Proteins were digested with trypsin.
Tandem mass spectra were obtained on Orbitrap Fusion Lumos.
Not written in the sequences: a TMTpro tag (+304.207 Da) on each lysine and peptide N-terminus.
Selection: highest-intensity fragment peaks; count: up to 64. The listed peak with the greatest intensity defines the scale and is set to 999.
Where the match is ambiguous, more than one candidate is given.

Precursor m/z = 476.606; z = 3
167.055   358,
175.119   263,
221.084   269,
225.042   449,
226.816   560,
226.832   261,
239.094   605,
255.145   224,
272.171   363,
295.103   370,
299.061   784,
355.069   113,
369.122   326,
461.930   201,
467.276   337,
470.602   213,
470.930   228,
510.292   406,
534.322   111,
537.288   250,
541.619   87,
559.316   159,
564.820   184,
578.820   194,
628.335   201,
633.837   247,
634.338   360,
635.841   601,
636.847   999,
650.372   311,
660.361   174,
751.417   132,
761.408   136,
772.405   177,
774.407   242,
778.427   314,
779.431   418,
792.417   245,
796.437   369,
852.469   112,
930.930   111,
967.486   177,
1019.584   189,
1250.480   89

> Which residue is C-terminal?
R (arginine).

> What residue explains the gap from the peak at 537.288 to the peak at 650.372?
The peaks are 113.084 apart, matching leucine or isoleucine (L/I) with residue mass 113.084.

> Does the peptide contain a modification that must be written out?
No, none to report.

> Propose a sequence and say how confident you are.
RDTTLQHPR 99%

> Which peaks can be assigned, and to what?
175.119 is y1+ | 255.145 is y2-NH3+ | 272.171 is y2+ | 470.602 is precursor-H2O+++ | 470.930 is precursor-NH3+++ | 510.292 is b6++ | 537.288 is y4+ | 559.316 is b2-NH3+ | 578.820 is b7++ | 650.372 is y5+ | 660.361 is b3-NH3+ | 751.417 is y6+ | 761.408 is b4-NH3+ | 778.427 is b4+ | 852.469 is y7+ | 967.486 is y8+ | 1019.584 is b6+

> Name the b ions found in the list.
b4, b6 and b7.

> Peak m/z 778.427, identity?
Peak m/z 778.427 -> b4+: the first 4 residues (RDTT), charge 1+.

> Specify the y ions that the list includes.
y1, y2, y4, y5, y6, y7 and y8.

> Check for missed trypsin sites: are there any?
missed=1; after R1.